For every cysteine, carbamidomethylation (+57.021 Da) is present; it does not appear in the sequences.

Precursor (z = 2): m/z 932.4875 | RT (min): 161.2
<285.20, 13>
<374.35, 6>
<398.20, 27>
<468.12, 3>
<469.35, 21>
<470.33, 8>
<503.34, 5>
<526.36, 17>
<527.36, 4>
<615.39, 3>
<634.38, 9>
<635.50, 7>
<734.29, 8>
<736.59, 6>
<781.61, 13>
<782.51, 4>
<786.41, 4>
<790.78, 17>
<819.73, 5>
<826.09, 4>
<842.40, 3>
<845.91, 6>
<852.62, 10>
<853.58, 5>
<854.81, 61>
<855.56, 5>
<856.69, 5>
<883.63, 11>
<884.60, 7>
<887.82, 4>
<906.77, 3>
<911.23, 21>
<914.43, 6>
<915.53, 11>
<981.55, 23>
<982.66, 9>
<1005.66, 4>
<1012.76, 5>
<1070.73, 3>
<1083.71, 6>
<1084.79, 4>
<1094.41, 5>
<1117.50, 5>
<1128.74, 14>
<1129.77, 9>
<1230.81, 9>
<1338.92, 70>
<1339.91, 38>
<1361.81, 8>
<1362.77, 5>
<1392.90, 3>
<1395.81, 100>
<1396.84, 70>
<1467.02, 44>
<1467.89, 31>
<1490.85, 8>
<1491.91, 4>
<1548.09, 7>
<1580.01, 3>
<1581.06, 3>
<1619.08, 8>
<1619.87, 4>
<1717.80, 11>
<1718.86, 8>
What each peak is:
- y4, 374.35
- y5, 503.34
- y6, 634.38
- y7, 781.61
- y8, 852.62
- y9, 981.55
- y10, 1128.74
- y12, 1338.92
- y13, 1395.81
- y14, 1467.02
- y14++, 734.29
- y15, 1580.01
- y15++, 790.78
- y16++, 826.09
- y17++, 854.81
- b3, 285.20
- b4, 398.20
- b5, 469.35
- b6, 526.36
- b8, 736.59
- b9, 883.63
- b10, 1012.76
- b11, 1083.71
- b12, 1230.81
- b13, 1361.81
- b14, 1490.85
- b15, 1548.09
- b16, 1619.08
- b17, 1717.80
- a9, 855.56
- b5 isotope, 470.33
- b6 isotope, 527.36
- y7 isotope, 782.51
- y8 isotope, 853.58
- b9 isotope, 884.60
- y9 isotope, 982.66
- b11 isotope, 1084.79
- y10 isotope, 1129.77
- y12 isotope, 1339.91
- b13 isotope, 1362.77
- y13 isotope, 1396.84
- y14 isotope, 1467.89
- b14 isotope, 1491.91
- y15 isotope, 1581.06
- b17 isotope, 1718.86
Ranked matches:
1. (carb)-IGAIAGPLFEAFMEGAVK | probable
Mods: carbamylation on the N-terminus; Chemical formula: C86H134N20O24S; Monoisotopic mass: 1862.9601 Da; Precursor mass error: +0.2 ppm; Matched intensity: 88%; Source protein: Acetyl-coenzyme A synthetase (acsA, P39062); Protein positions: 122-139; Taxon: Bacillus subtilis

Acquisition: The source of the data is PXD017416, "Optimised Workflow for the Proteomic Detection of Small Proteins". Sample from Bacillus subtilis subsp. subtilis str. 168. Experimental condition: strain: 168 trp+; material: cells; extract: Lys-C digest; method: LTQ Orbitrap Elite, CID. Ions fragmented via CID. MS2 resolution: low (0.5 m/z tolerance).